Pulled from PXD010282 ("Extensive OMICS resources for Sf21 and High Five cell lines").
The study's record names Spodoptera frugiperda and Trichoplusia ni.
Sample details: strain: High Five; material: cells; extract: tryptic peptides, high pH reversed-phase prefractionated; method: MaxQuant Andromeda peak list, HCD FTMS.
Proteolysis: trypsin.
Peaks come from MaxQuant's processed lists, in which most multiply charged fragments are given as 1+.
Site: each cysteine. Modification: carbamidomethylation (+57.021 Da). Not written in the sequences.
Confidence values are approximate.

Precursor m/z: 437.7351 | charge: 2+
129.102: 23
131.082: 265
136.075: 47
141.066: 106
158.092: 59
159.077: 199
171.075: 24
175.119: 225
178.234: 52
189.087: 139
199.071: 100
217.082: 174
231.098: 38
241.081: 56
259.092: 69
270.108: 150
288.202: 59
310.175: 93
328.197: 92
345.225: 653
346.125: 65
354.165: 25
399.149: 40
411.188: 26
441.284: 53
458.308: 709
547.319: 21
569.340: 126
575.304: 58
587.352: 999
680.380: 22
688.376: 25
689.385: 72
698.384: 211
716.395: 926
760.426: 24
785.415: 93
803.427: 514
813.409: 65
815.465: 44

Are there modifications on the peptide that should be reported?
Nope.

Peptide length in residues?
8 residues long.

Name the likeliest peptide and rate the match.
{"ASEELGLR": "99%"}

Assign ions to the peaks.
131.08	a2
141.07	b2-H2O
158.09	y1-NH3
159.08	b2
175.12	y1
189.09	int. SE-CO
199.07	int. SE-H2O
217.08	int. SE
231.10	int. EE-CO
241.08	int. EE-H2O
259.09	int. EE
270.11	b3-H2O
288.20	y2
328.20	y3-NH3
345.23	y3
346.13	int. SEE
399.15	b4-H2O
441.28	y4-NH3
458.31	y4
569.34	y5-H2O
587.35	y5
698.38	y6-H2O
716.40	y6
785.42	y7-H2O
803.43	y7

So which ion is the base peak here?
m/z 587.352 is due to y5, that is, the last 5 residues (ELGLR), charge 1+.

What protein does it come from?
N-acetyl-D-glucosamine kinase (LOC118270853, A0A9R0EYI0, Spodoptera frugiperda), residues 670 to 677 (shared; other genes: 3).